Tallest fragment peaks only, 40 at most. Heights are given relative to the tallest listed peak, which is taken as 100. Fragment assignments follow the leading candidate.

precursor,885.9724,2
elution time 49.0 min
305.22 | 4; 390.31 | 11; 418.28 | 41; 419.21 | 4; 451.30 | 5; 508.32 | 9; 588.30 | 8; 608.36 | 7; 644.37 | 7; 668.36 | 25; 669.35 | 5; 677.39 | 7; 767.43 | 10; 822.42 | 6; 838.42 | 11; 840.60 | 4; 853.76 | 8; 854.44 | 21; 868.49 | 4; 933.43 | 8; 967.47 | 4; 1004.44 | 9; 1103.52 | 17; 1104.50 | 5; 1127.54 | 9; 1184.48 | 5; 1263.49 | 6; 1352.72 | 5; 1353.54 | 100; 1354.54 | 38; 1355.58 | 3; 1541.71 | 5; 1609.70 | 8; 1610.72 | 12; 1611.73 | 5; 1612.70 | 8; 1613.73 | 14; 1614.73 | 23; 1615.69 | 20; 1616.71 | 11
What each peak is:
390.31	a1
418.28	b1
419.21	b1 13C
451.30	y1
508.32	y2
644.37	b3
668.36	y3
669.35	y3 13C
677.39	y9++
767.43	y4
838.42	y5
933.43	b5
967.47	y6
1004.44	b6
1103.52	b7
1104.50	b7 13C
1127.54	y7
1263.49	b8
1353.54	y9
1354.54	y9 13C
Top hit: [TMTpro]-LPEC[Carbamidomethyl]EAVC[Carbamidomethyl]GK[TMTpro]
Probability correct: 0.99
Other candidates: none in contention
PTMs: a TMTpro tag on the N-terminus, carbamidomethylation on C4, carbamidomethylation on C8 and a TMTpro tag on K10
Calculated mass: 1769.9301 Da
Mass error: +0.1 ppm
Intensity explained: 65%
Bonds covered: 8 of 9
Measured neutral mass: 1769.930 Da

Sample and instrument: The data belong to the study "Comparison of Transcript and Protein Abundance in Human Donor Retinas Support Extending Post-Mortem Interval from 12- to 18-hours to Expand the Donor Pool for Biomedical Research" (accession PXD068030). Species sampled: Homo sapiens. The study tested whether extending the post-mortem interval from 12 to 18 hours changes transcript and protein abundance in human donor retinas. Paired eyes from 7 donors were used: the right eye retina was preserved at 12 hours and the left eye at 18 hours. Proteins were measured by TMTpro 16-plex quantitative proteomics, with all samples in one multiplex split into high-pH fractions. Conditions of this sample: material: retina (macular punch inferior to fovea); mixed in multiplex: post-mortem interval 12 h and 18 h, 7 donors; fraction: high pH fraction 22% acetonitrile. Digestion of the proteins employed trypsin. Fragmentation by CID; spectra measured on Orbitrap Eclipse. Fragment m/z values are accurate only to about 0.5.